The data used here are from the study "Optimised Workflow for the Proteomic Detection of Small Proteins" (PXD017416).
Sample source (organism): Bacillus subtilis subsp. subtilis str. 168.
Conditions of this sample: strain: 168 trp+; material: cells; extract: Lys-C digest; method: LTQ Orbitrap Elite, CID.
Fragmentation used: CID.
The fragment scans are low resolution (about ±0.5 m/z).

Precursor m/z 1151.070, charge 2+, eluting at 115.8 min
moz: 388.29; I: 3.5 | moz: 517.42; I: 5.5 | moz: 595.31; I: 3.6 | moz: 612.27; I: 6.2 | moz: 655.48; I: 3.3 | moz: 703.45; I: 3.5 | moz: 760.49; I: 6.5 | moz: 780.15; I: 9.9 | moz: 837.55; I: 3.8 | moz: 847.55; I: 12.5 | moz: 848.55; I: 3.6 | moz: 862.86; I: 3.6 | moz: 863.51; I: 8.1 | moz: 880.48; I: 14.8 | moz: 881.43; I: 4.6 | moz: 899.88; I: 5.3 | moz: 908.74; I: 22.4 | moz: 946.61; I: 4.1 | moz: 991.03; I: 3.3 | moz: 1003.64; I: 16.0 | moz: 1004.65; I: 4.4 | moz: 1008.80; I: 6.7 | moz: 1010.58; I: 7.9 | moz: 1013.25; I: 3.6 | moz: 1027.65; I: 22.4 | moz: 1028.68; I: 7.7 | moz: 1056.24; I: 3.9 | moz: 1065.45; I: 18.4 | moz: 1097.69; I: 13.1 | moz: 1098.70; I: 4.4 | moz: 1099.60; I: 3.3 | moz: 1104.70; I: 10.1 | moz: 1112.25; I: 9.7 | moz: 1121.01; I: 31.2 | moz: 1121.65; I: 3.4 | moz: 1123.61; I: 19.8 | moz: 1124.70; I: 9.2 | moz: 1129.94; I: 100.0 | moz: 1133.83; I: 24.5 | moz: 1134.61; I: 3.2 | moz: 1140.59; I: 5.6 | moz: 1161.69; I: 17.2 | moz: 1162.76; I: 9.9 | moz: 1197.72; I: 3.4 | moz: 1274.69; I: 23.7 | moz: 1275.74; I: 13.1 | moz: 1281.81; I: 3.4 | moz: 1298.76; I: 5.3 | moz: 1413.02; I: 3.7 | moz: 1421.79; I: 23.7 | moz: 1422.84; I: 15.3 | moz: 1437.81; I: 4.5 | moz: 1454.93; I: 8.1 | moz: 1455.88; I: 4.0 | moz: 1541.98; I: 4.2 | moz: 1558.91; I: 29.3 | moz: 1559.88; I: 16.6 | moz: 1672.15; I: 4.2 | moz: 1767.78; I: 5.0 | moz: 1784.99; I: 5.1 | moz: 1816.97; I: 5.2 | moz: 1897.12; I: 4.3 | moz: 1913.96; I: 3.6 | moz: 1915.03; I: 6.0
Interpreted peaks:
388.29 y4
517.42 y5 +E
703.45 y7 +GE
760.49 y8 +G
847.55 y9 +S
946.61 y10 +V
1003.64 y11 +G
1104.70 y12 +T
1161.69 y13 +G
1274.69 y14 +I
1421.79 y15 +F
1558.91 y16 +H
780.15 y16++
908.74 y19++ +SGI
1008.80 y21++ +AE
1065.45 y22++ +L
880.48 b8
1027.65 b9 +F
1140.59 b10 +I
1197.72 b11 +G
1298.76 b12 +T
1454.93 b14 +GV
1784.99 b18
1913.96 b19 +E
1056.24 y22-H2O++
612.27 b6-H2O
863.51 b8-NH3
1010.58 b9-NH3
1123.61 b10-NH3
1437.81 b14-NH3
848.55 y9 isotope
881.43 b8 isotope
1004.65 y11 isotope
1028.68 b9 isotope
1124.70 b10-NH3 isotope
1162.76 y13 isotope
1275.74 y14 isotope
1422.84 y15 isotope
1455.88 b14 isotope
1559.88 y16 isotope
Candidates, best first:
1. (carb)-ELAESGIHFIGTGVSGGEEGALK (probable, 85%)
PTMs: carbamylation on the N-terminus
Chemical formula: C99H157N27O36
Theoretical neutral mass: 2300.1285 Da
Intensity explained: 62%
Protein match: 6-phosphogluconate dehydrogenase, NADP(+)-dependent, decarboxylating (gndA, P80859)